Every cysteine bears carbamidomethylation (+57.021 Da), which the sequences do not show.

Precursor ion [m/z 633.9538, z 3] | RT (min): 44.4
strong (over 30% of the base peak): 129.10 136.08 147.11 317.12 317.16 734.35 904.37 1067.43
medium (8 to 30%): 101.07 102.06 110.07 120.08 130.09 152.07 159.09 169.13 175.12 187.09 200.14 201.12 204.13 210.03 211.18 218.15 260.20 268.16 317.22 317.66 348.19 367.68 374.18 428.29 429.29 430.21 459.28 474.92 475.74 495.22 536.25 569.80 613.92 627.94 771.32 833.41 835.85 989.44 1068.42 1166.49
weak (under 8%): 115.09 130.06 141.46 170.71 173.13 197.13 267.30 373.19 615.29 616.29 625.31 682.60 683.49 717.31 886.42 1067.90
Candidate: KMQEEEEYVTPGMSNK
Conf.: 90%
Chemical formula: C79H126N20O30S2 | Precursor error: +0.3 ppm | Bonds covered: 6 of 15 | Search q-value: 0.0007
Fragment assignments: 147.11 y1 | 348.19 y3 | 536.25 y5 | 734.35 y7 | 367.68 y7²⁺ | 904.37 b7 | 1067.43 b8 | 1166.49 b9 | 129.10 y1-H2O | 130.09 y1-NH3 | 615.29 y6-H2O | 627.94 parent-H2O³⁺ | 101.07 imm Q | 102.06 imm E | 136.08 imm Y

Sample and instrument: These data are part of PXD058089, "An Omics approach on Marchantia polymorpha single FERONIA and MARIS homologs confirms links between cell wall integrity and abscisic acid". Organism(s): Marchantia polymorpha. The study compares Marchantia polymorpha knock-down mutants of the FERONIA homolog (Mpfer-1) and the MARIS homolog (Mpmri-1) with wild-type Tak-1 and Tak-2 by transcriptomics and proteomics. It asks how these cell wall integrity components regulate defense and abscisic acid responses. The digesting enzyme was trypsin. Fragmentation was carried out by HCD, with Q Exactive Plus as the instrument.